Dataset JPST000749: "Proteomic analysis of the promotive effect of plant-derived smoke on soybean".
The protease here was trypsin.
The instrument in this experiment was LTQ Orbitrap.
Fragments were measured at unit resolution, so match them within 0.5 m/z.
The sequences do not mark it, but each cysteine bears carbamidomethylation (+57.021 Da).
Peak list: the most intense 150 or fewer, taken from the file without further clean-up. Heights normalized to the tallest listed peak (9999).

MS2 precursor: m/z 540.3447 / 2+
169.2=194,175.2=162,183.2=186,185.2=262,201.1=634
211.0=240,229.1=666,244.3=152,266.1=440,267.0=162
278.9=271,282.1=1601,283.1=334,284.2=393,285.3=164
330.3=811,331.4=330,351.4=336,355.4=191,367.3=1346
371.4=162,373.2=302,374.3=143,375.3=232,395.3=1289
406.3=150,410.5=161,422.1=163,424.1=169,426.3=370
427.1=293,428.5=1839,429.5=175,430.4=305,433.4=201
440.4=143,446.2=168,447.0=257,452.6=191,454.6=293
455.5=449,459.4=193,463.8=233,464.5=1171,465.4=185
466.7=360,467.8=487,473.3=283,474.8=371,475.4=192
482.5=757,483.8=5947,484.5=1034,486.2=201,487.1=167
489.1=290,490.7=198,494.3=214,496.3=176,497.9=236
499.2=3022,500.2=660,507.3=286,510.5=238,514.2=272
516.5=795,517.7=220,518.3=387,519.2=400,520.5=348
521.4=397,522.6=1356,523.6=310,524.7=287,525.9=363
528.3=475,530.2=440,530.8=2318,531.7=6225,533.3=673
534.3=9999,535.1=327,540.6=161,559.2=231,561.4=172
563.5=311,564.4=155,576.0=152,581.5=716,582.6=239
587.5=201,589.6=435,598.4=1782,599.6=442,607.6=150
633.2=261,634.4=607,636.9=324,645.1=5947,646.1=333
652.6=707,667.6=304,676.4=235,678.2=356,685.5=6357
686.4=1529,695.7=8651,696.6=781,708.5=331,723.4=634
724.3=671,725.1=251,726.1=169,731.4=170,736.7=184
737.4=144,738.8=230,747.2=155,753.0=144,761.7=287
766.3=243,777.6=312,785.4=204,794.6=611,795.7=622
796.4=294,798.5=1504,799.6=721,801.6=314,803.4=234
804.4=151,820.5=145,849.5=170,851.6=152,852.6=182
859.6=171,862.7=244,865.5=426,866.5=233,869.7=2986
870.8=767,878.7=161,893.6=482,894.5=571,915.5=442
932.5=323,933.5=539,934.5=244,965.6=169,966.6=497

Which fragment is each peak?
y4 = 428.5, y5 +A = 499.2, y6 +V = 598.4, y7 +S = 685.5, y8 +L = 798.5, y9 +A = 869.7, y10 +P = 966.6, y10^2 = 483.8, b3 +LPA = 282.1, b4 +L = 395.3, b7 +SVA = 652.6, b10 +PAL = 933.5, b10-H2O = 915.5, a4 = 367.3, p-H2O^2 = 531.7, y4 isotope = 429.5, y5 isotope = 500.2, y7 isotope = 686.4, y8 isotope = 799.6, y9 isotope = 870.8, b10 isotope = 934.5

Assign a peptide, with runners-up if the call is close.
1) LPALSVAPALK (secure, 99%)

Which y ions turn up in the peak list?
y4, y5, y6, y7, y8, y9 and y10.

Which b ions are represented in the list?
b3, b4, b7 and b10.

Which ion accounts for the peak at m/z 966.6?
The peak at m/z 966.6 is assigned to y10, which represents the last 10 residues (PALSVAPALK), charge 1+.

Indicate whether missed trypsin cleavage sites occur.
It has none.